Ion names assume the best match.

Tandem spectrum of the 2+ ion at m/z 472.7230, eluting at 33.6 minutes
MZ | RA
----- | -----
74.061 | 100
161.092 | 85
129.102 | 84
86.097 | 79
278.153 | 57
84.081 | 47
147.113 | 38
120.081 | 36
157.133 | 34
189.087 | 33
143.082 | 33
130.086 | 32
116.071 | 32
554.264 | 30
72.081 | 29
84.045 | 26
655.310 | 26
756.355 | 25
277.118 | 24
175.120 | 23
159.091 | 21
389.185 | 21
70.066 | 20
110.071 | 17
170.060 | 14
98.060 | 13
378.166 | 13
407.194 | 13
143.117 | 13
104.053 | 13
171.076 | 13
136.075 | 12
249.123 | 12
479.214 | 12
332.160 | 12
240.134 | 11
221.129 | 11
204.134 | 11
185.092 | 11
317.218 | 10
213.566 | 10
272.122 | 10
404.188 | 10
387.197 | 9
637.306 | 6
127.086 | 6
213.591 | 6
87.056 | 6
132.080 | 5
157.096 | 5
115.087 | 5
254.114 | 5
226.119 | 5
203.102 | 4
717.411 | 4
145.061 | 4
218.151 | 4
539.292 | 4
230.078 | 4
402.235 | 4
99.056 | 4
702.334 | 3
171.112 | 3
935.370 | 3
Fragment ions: [(74.06, "a1"), (84.05, "imm. E-H2O"), (84.08, "imm. K-NH3"), (104.05, "imm. M"), (120.08, "imm. F"), (129.10, "y1-H2O"), (130.09, "y1-NH3"), (147.11, "y1"), (161.09, "a2"), (171.08, "b2-H2O"), (185.09, "TT-H2O internal"), (189.09, "b2"), (203.10, "TT internal"), (221.13, "TF-CO internal"), (249.12, "TF internal"), (272.12, "b3-H2O"), (277.12, "FE internal"), (278.15, "y2"), (378.17, "TFE internal"), (389.19, "y3-H2O"), (407.19, "y3"), (479.21, "TTFE internal"), (554.26, "y4"), (637.31, "y5-H2O"), (655.31, "y5"), (756.36, "y6")]
Suggested sequence: TSTTFEMK (99%)
PTMs: none
Precursor mass error: -0.7 ppm
Matched intensity: 61%
Cleavages seen: 6 of 7
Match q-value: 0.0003
Organism: Dreissena polymorpha
Residues whose order the peaks leave open: T1-S2

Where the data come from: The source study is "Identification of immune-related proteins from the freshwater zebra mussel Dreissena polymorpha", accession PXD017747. Sample origin: Dreissena polymorpha. Digestion of the proteins employed trypsin. Acquisition instrument: Q Exactive HF.